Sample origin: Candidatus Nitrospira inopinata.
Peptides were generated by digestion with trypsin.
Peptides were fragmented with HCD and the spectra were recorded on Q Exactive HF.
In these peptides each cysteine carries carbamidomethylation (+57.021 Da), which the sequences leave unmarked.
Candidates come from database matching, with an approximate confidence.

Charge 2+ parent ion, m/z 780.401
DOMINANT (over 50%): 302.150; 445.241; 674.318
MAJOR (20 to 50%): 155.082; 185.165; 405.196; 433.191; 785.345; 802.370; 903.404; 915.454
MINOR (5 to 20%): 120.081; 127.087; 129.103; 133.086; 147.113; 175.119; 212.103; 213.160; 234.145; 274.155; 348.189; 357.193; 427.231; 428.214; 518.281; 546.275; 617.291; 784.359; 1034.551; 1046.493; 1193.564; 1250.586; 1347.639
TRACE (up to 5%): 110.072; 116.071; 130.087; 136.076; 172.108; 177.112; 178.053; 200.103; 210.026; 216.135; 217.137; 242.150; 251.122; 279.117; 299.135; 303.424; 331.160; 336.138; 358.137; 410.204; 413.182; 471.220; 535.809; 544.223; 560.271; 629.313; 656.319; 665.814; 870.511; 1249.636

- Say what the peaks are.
  147.113 y1, 234.145 y2, 348.189 y3, 445.241 y4, 560.271 y5, 617.291 y6, 674.318 y7, 802.370 y8, 915.454 y9, 1046.493 y10, 1193.564 y11, 1250.586 y12, 1347.639 y13, 213.160 b2, 129.103 y1-H2O, 130.087 y1-NH3, 216.135 y2-H2O, 331.160 y3-NH3, 427.231 y4-H2O, 428.214 y4-NH3, 784.359 y8-H2O, 785.345 y8-NH3, 665.814 y13-NH3²⁺, 185.165 a2, 127.087 int PG-CO, 155.082 int PG, 212.103 int PN, 242.150 int IQ, 251.122 int FM-CO, 279.117 int FM, 299.135 int PNS, 302.150 int PGF, 336.138 int GFM, 358.137 int QGGD, 433.191 int PGFM, 546.275 int PGFMI, 120.081 immonium F

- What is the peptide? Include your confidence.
  VIPGFMIQGGDPNSK - very strong